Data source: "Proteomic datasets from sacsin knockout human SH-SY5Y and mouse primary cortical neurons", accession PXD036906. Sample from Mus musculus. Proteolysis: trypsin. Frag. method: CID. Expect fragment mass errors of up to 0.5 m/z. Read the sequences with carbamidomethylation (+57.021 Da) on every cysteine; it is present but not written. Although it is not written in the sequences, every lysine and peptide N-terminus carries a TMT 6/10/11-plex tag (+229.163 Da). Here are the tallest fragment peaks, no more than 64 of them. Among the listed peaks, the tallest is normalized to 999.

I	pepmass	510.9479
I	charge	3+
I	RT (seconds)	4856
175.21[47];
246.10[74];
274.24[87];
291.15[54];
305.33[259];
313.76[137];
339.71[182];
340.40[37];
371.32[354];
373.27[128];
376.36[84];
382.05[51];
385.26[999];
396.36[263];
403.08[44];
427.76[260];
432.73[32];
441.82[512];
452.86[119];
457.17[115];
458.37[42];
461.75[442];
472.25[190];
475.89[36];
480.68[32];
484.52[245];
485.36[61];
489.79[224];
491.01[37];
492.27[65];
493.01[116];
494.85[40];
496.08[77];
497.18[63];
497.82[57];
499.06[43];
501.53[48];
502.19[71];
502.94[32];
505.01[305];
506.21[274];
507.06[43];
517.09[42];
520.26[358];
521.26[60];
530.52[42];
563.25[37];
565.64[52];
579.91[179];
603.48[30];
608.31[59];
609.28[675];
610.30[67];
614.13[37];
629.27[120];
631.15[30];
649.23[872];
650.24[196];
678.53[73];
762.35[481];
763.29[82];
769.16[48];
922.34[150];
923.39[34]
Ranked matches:
* LEHCIEFVVR, probability 99%
Formula: C66[13C]4H112N17[15N]O18S; Calculated mass: 1529.8227 Da; Intensity explained: 62%; Bond coverage: 7 of 9; Protein match: NT-3 growth factor receptor (Ntrk3, Q6VNS1); Organism: Mus musculus; Precursor neutral mass: 1529.822 Da; Order taken from the database: L1-E2, V9-R10
Peak labels: 274.24 (y2) | 305.33 (b3++) | 373.27 (y3) | 385.26 (b4++) | 441.82 (b5++) | 452.86 (y7-H2O++) | 461.75 (y7++) | 472.25 (b2) | 505.01 (precursor-H2O+++) | 520.26 (y4) | 579.91 (b7++) | 609.28 (b3) | 610.30 (b3 M+1) | 629.27 (b8++) | 649.23 (y5) | 650.24 (y5 M+1) | 762.35 (y6) | 763.29 (y6 M+1) | 922.34 (y7) | 923.39 (y7 M+1)